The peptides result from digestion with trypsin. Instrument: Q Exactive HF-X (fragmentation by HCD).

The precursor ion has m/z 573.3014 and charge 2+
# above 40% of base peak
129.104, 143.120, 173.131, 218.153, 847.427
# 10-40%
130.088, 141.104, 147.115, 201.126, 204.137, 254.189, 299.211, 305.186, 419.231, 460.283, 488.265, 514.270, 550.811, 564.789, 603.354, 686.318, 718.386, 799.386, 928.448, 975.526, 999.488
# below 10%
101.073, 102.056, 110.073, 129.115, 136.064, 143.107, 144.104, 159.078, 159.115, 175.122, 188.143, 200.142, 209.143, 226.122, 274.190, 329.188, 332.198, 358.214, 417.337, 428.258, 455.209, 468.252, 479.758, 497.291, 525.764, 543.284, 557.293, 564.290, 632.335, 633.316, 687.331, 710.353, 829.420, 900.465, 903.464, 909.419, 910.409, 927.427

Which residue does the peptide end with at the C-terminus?
Lysine (K).

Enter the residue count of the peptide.
Residue count: 10.

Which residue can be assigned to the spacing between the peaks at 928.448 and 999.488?
Difference 71.040, in line with alanine (A) (residue mass 71.037).

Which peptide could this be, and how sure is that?
RIEDGDIEAK - 0.99

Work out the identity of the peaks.
129.104	y1-H2O
218.153	y2
147.115	y1
928.448	b8
686.318	b6
514.270	b4
130.088	y1-NH3
201.126	y2-NH3
999.488	b9
460.283	y4
564.789	prec-NH3 2+
564.290	prec-H2O 2+
102.056	immonium E
200.142	y2-H2O
632.335	y6
329.188	y3-H2O
129.115	a1

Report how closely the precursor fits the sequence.
The expected m/z is 573.2935, making the error +13.8 ppm.

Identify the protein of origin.
RNA polymerase sigma factor SigA (rpoD, A0AB35G0F0, Leuconostoc gelidum), residues 183 to 192.